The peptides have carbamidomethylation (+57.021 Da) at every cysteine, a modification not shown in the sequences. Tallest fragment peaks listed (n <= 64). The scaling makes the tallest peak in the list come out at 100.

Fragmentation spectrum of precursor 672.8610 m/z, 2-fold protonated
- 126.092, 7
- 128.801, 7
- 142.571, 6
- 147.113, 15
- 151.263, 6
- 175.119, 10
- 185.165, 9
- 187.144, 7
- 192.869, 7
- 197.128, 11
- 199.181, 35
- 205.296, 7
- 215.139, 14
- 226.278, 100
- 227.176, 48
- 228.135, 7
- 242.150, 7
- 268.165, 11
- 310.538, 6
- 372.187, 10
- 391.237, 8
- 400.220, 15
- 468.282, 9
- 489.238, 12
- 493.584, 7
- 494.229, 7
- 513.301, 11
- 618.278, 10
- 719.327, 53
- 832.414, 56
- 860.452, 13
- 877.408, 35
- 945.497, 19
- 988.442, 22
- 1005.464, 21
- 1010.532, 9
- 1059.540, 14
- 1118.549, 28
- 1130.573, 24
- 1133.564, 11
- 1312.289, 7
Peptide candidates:
- LTANLITEAGADR - 99%
Modified residues: none; Mass error: +2.2 ppm; Intensity explained: 37%; Bond coverage: 8 of 12; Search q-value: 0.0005; Protein: ribose-phosphate diphosphokinase (CHLRE_08g378850v5, A0A2K3DHX3); Protein's organism: Chlamydomonas reinhardtii; Order not shown by the fragments: L1-T2, A9-D12
Labelled peaks: 175.119 = y1, 187.144 = a2, 197.128 = b2-H2O, 215.139 = b2, 268.165 = b3-H2O, 400.220 = b4, 489.238 = y5, 513.301 = b5, 618.278 = y6, 719.327 = y7, 832.414 = y8, 945.497 = y9, 1059.540 = y10, 1130.573 = y11

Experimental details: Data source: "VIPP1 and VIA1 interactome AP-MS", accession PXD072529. Organisms in this study: Synechocystis sp. PCC 6803 and Chlamydomonas reinhardtii. Recorded for this sample: extract: co-immunoprecipitation eluate, in-gel trypsin digest. Protease used: trypsin. Fragmentation was done with HCD.